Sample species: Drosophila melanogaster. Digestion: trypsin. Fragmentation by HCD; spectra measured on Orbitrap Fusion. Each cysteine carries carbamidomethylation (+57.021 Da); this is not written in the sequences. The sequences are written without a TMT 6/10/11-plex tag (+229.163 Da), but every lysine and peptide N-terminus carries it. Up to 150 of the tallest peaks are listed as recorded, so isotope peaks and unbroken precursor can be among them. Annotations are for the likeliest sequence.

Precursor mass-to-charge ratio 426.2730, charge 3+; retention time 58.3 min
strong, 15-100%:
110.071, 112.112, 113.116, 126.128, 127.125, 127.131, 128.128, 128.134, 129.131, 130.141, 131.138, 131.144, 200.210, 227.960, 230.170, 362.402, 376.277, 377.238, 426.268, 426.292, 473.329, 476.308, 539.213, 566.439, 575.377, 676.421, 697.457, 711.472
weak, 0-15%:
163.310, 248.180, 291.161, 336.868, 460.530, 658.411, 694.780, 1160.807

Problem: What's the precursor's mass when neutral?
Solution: 1275.797 Da = 3 × (m/z − 1.00728).

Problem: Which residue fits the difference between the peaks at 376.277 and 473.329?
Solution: That is a gap of 97.052, so it matches proline (P) (residue mass 97.053).

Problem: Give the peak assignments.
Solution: 126.128: reporter, 127.125: reporter, 127.131: reporter, 128.128: reporter, 128.134: reporter, 129.131: reporter, 130.141: reporter, 131.138: reporter, 131.144: reporter, 230.170: intact tag, 376.277: y_1, 377.238: b_1, 473.329: y_2, 476.308: b_2, 575.377: b_3, 658.411: b_4-H2O, 676.421: b_4

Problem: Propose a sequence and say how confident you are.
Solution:
- FVVTQPK (confidence 99%)

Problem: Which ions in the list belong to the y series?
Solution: y1 and y2.